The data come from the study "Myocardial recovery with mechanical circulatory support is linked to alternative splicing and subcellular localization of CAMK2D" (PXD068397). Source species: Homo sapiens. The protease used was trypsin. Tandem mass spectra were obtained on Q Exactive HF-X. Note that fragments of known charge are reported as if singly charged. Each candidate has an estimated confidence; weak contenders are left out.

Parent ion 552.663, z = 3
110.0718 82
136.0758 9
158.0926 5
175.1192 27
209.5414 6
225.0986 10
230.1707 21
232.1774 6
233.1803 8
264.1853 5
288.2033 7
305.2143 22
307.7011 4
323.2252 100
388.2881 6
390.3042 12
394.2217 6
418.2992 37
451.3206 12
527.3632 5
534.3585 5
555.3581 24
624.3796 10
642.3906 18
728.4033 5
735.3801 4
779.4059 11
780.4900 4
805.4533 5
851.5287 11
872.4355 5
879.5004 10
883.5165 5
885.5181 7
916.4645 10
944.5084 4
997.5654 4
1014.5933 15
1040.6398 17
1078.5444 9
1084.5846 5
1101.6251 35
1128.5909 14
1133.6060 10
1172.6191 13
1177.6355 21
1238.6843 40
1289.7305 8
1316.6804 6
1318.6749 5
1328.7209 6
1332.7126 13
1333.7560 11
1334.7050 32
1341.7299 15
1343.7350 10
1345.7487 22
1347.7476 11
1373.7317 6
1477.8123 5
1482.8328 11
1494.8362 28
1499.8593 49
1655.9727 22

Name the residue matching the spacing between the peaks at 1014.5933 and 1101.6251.
It works out to 87.0318, which fits serine (S) (residue mass 87.0320).

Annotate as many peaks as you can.
451.3206 [y1]; 851.5287 [y4]; 1014.5933 [y5]; 1101.6251 [y6]; 1238.6843 [y7]; 418.2992 [b1]; 555.3581 [b2]; 642.3906 [b3]; 805.4533 [b4]; 997.5654 [y5-NH3]; 624.3796 [b3-H2O]; 394.2217 [b4-H2O++]; 390.3042 [a1]; 527.3632 [a2]; 1655.9727 [precursor]; 110.0718 [H immonium]; 136.0758 [Y immonium]; 305.2143 [intact tag]

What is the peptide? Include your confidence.
* [TMTpro]-LHSYWTLK[TMTpro] (0.95)

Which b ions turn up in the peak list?
b1, b2, b3 and b4.

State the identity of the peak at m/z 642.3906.
The signal at m/z 642.3906 is annotated b3: the first 3 residues (LHS), charge 1+.

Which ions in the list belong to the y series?
y1, y4, y5, y6 and y7.